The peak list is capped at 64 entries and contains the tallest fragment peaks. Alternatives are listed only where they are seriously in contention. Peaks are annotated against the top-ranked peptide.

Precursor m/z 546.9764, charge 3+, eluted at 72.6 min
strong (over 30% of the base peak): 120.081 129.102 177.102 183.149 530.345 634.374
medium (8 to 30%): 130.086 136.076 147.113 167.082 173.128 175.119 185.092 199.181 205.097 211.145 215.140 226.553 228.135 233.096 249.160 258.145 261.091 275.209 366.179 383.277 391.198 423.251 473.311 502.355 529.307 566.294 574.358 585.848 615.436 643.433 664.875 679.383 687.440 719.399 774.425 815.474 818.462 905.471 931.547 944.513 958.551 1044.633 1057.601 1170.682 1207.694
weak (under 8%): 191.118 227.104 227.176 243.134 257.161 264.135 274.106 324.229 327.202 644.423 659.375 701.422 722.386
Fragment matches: y_1 at 147.113, y_2 at 275.209, y_6 at 719.399, y_7 at 818.462, y_8 at 931.547, y_9 at 1044.633, y_10 at 1207.694, b_2 at 205.097, y_1-H2O at 129.102, y_1-NH3 at 130.086, y_11-H2O++ at 659.375, a_2 at 177.102, internal-VQY at 391.198, imm. F at 120.081, imm. Y at 136.076
Putative peptide: GFVQYIIVEDSIKK - 0.99
Mods: none; Error: +2.7 ppm; Matched intensity: 35%; Bond coverage: 8 of 13; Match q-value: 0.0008; Protein: Family 31 glycosyl hydrolase, alpha-glucosidase (Ferpe_1831, H9UED9); Taxon: Fervidobacterium pennivorans; Observed mass: 1637.907 Da; Order taken from the database: G1-F2, V3-Q4, E9-I12
Probable co-eluting peptide: EMLPLLENGELVKR (3+, m/z 547.64): y_1 at 175.119, b_2 at 261.091, y_7 at 815.474, y_8 at 944.513, y_9 at 1057.601, y_10 at 1170.682

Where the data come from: The sample derives from Fervidobacterium pennivorans DSM 9078. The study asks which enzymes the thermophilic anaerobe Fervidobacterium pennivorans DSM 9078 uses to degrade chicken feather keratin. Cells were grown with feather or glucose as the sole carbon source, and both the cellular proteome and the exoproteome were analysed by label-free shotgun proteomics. Sample details: strain: DSM 9078; genome: CP003260. Digestion of the proteins employed trypsin. Instrument | Orbitrap Exploris 480.